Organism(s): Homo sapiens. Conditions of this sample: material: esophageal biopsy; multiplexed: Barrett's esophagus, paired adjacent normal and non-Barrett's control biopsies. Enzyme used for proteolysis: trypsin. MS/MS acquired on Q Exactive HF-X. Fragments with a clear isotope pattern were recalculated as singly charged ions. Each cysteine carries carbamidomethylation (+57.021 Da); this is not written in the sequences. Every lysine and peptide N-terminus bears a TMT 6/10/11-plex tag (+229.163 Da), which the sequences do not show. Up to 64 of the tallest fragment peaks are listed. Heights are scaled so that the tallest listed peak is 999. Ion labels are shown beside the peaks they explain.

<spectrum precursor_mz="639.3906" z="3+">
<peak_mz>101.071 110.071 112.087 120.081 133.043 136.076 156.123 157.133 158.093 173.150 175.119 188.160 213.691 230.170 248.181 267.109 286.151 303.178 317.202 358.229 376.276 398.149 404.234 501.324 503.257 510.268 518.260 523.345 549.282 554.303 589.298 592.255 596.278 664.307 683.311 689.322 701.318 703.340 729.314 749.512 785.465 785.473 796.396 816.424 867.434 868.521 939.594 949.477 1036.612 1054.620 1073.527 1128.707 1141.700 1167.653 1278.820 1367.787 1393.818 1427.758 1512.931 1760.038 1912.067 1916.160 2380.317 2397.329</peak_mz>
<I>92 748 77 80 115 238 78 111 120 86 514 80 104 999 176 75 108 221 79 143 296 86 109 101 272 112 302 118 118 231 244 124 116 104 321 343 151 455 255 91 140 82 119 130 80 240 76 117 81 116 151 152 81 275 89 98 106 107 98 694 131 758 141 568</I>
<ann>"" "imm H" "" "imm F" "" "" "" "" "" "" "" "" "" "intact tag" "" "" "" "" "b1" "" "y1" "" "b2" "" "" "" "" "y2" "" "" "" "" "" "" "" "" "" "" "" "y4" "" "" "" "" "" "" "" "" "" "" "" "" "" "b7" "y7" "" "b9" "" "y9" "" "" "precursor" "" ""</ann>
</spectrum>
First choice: SSPHGKDLLFK (medium)
Observed mass: 1915.150 Da